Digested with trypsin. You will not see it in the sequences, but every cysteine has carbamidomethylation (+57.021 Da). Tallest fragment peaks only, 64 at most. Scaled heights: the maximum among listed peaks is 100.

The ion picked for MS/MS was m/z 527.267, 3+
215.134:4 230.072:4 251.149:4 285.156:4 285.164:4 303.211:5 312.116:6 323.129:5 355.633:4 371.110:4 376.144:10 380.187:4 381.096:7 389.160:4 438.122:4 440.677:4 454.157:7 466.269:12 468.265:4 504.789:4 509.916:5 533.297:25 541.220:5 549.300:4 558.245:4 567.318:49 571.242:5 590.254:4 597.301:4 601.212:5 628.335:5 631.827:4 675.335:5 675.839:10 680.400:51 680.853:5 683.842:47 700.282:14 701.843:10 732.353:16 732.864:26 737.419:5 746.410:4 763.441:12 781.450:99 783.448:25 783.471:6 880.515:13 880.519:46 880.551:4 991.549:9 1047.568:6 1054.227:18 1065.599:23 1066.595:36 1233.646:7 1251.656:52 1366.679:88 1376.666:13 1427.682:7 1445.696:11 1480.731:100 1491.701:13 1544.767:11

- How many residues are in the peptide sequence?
  14 residues in total.

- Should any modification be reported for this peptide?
  No reportable modification.

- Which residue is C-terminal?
  Arginine (R)

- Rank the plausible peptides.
  VNDGEGQVTLTYKR
Estimated confidence: very high, 99%

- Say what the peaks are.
  1480.731 y13, 781.450 y6, 1366.679 y12, 1251.656 y11, 680.400 y5, 567.318 y4, 683.842 y12 2+, 880.519 y7, 533.297 y9 2+, 1065.599 y9, 732.353 y13-NH3 2+, 700.282 b7, 466.269 y3, 763.441 y6-H2O, 991.549 y8-NH3, 1233.646 y11-H2O, 1047.568 y9-H2O, 312.116 b3-NH3, 675.335 y12-NH3 2+, 303.211 y2, 549.300 y4-H2O, 230.072 int. ND, 215.134 int. TL, 504.789 y8 2+